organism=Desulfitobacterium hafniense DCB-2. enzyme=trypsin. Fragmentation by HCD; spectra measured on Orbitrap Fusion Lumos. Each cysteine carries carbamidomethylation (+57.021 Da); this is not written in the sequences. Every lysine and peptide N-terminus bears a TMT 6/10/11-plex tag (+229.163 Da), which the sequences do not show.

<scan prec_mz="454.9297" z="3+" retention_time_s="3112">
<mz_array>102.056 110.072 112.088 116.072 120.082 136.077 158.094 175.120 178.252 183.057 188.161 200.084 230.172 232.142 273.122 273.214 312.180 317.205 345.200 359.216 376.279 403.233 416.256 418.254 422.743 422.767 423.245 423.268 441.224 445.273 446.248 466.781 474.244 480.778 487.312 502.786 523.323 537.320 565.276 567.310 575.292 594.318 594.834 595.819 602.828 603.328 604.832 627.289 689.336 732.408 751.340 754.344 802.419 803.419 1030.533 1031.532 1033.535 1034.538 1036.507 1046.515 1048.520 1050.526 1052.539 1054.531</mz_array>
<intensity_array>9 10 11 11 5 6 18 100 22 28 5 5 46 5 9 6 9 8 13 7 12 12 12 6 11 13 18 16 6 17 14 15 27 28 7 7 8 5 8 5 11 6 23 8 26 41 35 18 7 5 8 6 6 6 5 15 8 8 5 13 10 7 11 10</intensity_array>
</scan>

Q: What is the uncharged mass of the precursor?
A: The calculation (m/z − 1.00728) × 3 returns 1361.767 Da.

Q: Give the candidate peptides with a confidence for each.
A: EDKELDR
ID confidence: 99%

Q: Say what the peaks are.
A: 175.120 y_1; 230.172 intact tag; 480.778 b_4^2; 474.244 b_2; 594.834 b_6^2; 158.094 y_1-NH3; 445.273 y_5^2; 446.248 a_2; 403.233 y_3; 416.256 b_3^2; 112.088 immonium R-NH3; 102.056 immonium E; 273.122 y_2-NH3; 359.216 b_1; 502.786 y_6^2; 537.320 b_5^2

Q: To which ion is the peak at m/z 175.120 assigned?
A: m/z 175.120, ion y_1, the last residue (R), charge 1+.